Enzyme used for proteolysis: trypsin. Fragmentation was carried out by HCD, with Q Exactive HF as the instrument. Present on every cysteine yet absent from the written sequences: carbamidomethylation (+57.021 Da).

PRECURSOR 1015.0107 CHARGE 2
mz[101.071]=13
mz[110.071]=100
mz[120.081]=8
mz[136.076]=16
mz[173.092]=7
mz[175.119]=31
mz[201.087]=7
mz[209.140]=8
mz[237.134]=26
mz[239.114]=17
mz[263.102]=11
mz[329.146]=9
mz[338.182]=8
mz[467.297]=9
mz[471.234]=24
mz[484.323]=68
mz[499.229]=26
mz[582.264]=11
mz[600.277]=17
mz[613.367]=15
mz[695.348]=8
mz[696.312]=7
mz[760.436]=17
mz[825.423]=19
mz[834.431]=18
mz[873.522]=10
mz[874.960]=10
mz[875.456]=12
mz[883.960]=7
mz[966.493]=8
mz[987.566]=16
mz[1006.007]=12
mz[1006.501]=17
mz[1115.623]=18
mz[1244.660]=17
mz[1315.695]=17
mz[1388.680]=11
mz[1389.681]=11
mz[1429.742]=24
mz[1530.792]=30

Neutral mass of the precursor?
Applying (m/z − 1.00728) × 2 yields 2028.007 Da.

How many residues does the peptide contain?
The peptide has 17 residues.

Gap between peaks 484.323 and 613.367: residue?
The observed gap, 129.044, agrees with the residue mass of glutamate (E), 129.043.

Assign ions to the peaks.
175.119 is y1 +R | 484.323 is y4 +PIV | 613.367 is y5 +E | 760.436 is y6 +F | 873.522 is y7 +L | 987.566 is y8 +N | 1115.623 is y9 +Q | 1244.660 is y10 +E | 1315.695 is y11 +A | 1429.742 is y12 +N | 1530.792 is y13 +T | 834.431 is y14^2+ +H | 883.960 is y15^2+ +V | 263.102 is b2 +FD | 499.229 is b4 +VH | 600.277 is b5 +T | 467.297 is y4-NH3 | 825.423 is y14-H2O^2+ | 874.960 is y15-H2O^2+ | 875.456 is y15-NH3^2+ | 582.264 is b5-H2O | 696.312 is b6-H2O | 471.234 is a4 | 1006.007 is p-H2O^2+ | 1006.501 is p-NH3^2+ | 173.092 is internal AE-CO | 201.087 is internal AE | 209.140 is internal VH-CO | 237.134 is internal VH | 239.114 is internal HT | 329.146 is internal AEQ | 338.182 is internal VHT | 101.071 is immonium Q | 110.071 is immonium H | 120.081 is immonium F

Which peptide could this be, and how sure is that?
FDVHTNAEQNLFEPIVR
Probability correct: 99%